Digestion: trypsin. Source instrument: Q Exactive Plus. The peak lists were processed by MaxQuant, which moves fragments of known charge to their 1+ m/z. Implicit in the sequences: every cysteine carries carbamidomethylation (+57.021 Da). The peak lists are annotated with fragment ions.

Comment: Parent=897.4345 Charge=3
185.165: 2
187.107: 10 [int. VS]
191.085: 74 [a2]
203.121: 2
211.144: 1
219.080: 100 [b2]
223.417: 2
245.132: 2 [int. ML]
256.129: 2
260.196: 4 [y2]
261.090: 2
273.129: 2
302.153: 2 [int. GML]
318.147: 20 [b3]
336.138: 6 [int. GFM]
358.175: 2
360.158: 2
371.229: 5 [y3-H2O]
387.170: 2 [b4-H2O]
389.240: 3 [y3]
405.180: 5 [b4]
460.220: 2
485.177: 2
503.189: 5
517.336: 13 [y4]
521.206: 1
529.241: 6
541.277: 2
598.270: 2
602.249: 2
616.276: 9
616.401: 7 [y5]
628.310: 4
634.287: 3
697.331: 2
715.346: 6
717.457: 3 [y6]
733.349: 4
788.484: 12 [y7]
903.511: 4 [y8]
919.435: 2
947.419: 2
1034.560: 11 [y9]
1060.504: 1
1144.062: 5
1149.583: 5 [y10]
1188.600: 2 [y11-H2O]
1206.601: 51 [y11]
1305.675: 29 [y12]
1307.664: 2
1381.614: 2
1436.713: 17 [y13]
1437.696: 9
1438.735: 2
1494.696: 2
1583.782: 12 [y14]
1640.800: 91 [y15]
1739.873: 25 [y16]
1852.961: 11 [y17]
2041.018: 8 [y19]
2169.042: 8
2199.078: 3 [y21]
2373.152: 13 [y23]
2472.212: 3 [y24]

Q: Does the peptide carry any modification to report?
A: No reportable modification.

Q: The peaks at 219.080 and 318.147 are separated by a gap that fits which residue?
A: The peaks are 99.067 apart, matching valine (V) with residue mass 99.068.

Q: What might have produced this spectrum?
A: SMVSSGTGMLVGFMVGDMDATVKELK 99%

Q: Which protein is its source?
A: Putative glyoxalase/bleomycin resistance protein/dioxygenase (NVIE_003830, A0A060HGV2), residues 85 to 110.

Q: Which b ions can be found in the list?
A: b2, b3 and b4.

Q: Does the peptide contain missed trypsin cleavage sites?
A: The peptide has 1, after K23.

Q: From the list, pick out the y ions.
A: y2, y3, y4, y5, y6, y7, y8, y9, y10, y11, y12, y13, y14, y15, y16, y17, y19, y21, y23 and y24.